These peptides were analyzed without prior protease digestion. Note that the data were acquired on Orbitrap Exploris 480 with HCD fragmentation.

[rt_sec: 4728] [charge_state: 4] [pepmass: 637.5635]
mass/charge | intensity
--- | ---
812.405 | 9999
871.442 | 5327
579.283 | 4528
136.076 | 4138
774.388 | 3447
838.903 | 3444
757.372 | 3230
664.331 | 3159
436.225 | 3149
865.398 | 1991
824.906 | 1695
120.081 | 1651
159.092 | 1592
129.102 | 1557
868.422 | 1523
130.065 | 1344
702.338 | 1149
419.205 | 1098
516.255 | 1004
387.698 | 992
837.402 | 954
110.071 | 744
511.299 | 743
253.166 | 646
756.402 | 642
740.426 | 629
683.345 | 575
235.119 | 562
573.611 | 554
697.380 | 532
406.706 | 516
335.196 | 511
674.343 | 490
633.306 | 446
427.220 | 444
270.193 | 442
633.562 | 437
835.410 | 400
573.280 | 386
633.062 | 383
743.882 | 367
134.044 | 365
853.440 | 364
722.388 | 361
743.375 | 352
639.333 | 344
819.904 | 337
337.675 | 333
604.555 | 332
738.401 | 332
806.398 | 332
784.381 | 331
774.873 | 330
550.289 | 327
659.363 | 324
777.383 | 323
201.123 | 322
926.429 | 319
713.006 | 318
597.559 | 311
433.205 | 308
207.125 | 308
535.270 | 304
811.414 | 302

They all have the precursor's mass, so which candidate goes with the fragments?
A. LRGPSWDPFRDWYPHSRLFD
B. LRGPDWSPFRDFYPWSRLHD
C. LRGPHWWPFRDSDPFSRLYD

A. The counts of b and y ions that match are 15 for A, 8 for B and 2 for C.

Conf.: 99%
Identified fragments: b7 812.405; y7 871.442; y13+++ 579.283; immonium Y 136.076; y6 774.388; b13++ 838.903; b12++ 757.372; b11++ 664.331; y7++ 436.225; PFRDWY internal 865.398; immonium F 120.081; immonium W 159.092; y13++ 868.422; PFRDW internal 702.338; FRD internal 419.205; DPFR internal 516.255; y6++ 387.698; immonium H 110.071; b5 511.299; b2-NH3 253.166; PH internal 235.119; b6 697.380; b7++ 406.706; precursor-NH3++++ 633.306; y7-H2O++ 427.220; b2 270.193; precursor-NH3++++ iso1 633.562; precursor-H2O++++ 633.062; y1 134.044; y7-H2O 853.440; PHSRLF internal 738.401; PH-CO internal 207.125